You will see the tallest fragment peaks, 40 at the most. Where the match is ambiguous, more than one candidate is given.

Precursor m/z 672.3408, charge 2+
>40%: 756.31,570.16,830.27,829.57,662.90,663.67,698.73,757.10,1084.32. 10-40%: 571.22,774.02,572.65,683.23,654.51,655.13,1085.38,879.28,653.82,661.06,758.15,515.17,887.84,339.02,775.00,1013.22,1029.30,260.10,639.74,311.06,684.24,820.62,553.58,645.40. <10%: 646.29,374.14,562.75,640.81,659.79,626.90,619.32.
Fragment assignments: y3 (374.14), y5 (570.16), y5 M+1 (571.22), b6 (661.06), parent-H2O(2+) (662.90), y6 (683.23), y6 M+1 (684.24), b7 (774.02), b7 M+1 (775.00), y9 or a10 (1013.22), y10 (1084.32), y10 M+1 (1085.38)
Hits:
1) MQADNTLPVAQR (90%)
Chemical formula: C55H94N18O19S
Matched intensity: 35%
Bonds covered: 4 of 11
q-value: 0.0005
Order not shown by the fragments: M1-Q2, A3-T6, P8-V9, A10-R12

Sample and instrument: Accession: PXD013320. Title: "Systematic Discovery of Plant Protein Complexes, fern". Species of origin: Ceratopteris richardii. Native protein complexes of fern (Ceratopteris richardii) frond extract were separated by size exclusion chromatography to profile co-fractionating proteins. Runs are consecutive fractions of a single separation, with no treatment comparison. Sample details: run type: fraction series; material: frond extract; extract: native extract, size exclusion chromatography. Digested with trypsin. Instrument | Orbitrap Fusion. Fragment tolerance: 0.5 m/z.